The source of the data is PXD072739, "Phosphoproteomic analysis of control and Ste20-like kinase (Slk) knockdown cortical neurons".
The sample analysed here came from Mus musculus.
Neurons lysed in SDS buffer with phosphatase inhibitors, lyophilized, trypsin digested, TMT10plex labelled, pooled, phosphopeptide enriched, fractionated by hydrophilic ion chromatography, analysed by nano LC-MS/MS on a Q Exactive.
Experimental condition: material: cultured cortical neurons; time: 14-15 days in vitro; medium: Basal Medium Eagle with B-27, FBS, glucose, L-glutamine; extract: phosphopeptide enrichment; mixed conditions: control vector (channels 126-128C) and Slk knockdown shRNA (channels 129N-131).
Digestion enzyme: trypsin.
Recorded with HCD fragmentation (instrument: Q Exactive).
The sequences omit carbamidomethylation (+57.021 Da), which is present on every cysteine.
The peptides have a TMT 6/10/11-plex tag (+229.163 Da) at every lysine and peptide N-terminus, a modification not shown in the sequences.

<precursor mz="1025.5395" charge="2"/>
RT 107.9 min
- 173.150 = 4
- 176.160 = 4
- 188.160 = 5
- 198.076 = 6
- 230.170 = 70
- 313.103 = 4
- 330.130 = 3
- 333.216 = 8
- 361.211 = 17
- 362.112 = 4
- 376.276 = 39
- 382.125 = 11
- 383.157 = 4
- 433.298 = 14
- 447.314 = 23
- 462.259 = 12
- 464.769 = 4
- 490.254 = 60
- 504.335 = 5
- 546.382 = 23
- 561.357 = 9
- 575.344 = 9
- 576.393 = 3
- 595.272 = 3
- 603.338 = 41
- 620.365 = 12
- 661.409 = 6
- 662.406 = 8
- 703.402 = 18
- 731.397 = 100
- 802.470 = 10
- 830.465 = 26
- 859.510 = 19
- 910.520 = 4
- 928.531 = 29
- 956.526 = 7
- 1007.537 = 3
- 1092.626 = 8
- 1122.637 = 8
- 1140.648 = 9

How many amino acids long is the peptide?
It contains 14 residues.

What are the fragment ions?
y1 = 376.276, y2 = 447.314, y3 = 546.382, y4 = 661.409, y6 = 859.510, b1 = 361.211, b2 = 490.254, b3 = 603.338, b4 = 731.397, b5 = 830.465, y7-H3PO4 = 928.531, y7-H3PO4^2 = 464.769, y9-H3PO4 = 1122.637, b7-NH3 = 1007.537, a1 = 333.216, a2 = 462.259, a3 = 575.344, a4 = 703.402, a5 = 802.470, int(PPS(ph)) = 362.112, tag ion = 230.170

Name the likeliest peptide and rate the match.
MEIQVPPS(ph)PTDVAK (99%)

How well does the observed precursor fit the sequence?
Expected m/z 1025.5384; deviation +1.0 ppm.

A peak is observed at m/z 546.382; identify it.
Assignment for m/z 546.382: y3, i.e. the last 3 residues (VAK), charge 1+.